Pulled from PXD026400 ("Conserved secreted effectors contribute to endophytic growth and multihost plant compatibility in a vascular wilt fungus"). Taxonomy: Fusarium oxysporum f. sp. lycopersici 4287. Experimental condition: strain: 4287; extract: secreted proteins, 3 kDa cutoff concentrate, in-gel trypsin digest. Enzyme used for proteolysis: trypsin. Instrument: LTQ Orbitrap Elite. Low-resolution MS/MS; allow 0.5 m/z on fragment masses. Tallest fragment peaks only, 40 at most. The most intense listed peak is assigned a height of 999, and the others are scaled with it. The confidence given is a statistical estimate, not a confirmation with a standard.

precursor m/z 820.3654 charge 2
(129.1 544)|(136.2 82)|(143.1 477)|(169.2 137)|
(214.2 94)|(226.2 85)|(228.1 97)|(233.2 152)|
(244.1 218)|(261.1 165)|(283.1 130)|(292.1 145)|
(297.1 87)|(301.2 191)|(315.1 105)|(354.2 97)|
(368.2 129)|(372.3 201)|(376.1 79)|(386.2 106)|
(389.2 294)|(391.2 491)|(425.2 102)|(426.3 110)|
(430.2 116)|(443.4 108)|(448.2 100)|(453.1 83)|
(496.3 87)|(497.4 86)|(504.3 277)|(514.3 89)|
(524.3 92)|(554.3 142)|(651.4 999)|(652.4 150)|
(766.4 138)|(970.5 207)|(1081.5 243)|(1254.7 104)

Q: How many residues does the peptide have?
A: Length: 16 residues.

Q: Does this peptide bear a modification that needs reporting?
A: None to report.

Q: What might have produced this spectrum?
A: AAAGDGVQGFDPYKDE
Match probability: 0.99

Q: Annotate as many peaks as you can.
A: 136.2: imm Y, 143.1: b2, 214.2: b3, 368.2: b5-H2O, 386.2: b5, 391.2: y3, 425.2: b6-H2O, 426.3: b6-NH3, 443.4: b6, 514.3: a7, 524.3: b7-H2O, 554.3: y4, 651.4: y5, 766.4: y6, 970.5: y8, 1081.5: y9-NH3, 1254.7: y11